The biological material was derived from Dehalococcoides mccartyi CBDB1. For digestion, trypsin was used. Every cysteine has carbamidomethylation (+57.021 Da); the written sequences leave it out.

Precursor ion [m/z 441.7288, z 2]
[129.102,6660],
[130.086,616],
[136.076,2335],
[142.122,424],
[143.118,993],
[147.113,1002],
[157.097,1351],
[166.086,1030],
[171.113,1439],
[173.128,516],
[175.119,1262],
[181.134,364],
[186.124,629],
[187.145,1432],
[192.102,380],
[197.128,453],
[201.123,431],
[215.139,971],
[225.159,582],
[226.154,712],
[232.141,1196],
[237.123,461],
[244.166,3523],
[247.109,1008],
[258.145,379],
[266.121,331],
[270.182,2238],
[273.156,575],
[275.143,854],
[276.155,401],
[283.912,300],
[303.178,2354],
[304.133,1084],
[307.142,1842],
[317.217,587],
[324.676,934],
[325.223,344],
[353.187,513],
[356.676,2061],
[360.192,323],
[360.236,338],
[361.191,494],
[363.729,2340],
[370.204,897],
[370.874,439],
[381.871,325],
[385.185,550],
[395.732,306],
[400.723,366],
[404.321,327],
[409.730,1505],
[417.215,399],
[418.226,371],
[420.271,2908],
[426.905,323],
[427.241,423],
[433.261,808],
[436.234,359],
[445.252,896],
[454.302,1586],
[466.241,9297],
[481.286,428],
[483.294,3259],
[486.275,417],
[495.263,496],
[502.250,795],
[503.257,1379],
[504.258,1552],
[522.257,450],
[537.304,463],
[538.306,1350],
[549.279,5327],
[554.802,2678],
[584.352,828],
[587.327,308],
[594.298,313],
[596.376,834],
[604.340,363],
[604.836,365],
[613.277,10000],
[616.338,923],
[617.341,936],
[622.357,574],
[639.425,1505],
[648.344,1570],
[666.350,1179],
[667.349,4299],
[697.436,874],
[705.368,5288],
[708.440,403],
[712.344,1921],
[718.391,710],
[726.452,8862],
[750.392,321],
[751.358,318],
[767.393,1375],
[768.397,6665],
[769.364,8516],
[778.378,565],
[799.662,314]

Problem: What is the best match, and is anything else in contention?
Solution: LGVM[Oxidation]YAGR
Confidence: 99%

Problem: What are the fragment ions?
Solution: 136.08 = imm. Y | 143.12 = a2 | 171.11 = b2 | 175.12 = y1 | 232.14 = y2 | 270.18 = b3 | 275.14 = y5-CH4SO²⁺ | 303.18 = y3 | 304.13 = internal GVM[Oxidation] | 307.14 = y5²⁺ | 324.68 = y6-CH4SO²⁺ | 353.19 = y7-CH4SO²⁺ | 356.68 = y6²⁺ | 385.19 = y7²⁺ | 409.73 = p-CH4SO²⁺ | 417.22 = b4 | 466.24 = y4 | 549.28 = y5-CH4SO | 613.28 = y5 | 648.34 = y6-CH4SO | 705.37 = y7-CH4SO | 712.34 = y6 | 769.36 = y7